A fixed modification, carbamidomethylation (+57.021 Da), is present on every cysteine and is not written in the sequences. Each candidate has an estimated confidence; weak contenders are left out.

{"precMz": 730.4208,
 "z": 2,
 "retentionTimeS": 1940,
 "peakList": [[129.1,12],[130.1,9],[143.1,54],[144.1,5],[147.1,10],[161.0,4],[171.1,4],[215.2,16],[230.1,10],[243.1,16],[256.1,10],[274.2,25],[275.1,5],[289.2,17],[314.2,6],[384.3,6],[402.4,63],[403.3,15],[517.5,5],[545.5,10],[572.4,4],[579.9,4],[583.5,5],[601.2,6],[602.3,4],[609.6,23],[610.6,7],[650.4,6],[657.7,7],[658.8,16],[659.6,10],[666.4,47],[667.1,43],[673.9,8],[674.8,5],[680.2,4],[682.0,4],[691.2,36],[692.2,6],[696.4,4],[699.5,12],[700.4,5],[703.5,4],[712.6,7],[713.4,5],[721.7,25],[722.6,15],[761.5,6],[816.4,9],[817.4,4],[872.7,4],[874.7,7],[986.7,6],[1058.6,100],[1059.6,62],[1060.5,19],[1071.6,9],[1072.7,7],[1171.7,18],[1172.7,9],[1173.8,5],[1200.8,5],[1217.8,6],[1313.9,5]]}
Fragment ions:
- 147.1: y1
- 289.2: y2
- 402.4: y3
- 517.5: y4
- 761.5: y6
- 1217.8: y10
- 609.6: y10++
- 673.9: y11++
- 243.1: b2
- 314.2: b3
- 699.5: b6
- 1058.6: b9
- 1171.7: b10
- 1313.9: b11
- 129.1: y1-H2O
- 384.3: y3-H2O
- 1200.8: y10-NH3
- 215.2: a2
- 721.7: parent-H2O++
- 403.3: y3 isotope
- 700.4: b6 isotope
- 1059.6: b9 isotope
- 1172.7: b10 isotope
Hits:
- LEAQTRPFDLK[Methyl]K (fair)
- LEAQTRPFDLKK[Methyl] (speculative)
These differ only in where the modification sits.
Source protein: Myosin-7 (MYH7, P12883); Location: 24-35; Protein's organism: Homo sapiens

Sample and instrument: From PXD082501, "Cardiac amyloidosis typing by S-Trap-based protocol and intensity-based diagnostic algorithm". The biological material was derived from Homo sapiens. Sample details: material: endomyocardial biopsy, amyloid-rich microdissected area; clinical group: cardiac amyloidosis; extract: S-Trap tryptic digest. The protein sample was treated with trypsin for digestion. The fragmentation method was HCD, and the measurements were made on Orbitrap Fusion. Expect fragment mass errors of up to 0.5 m/z.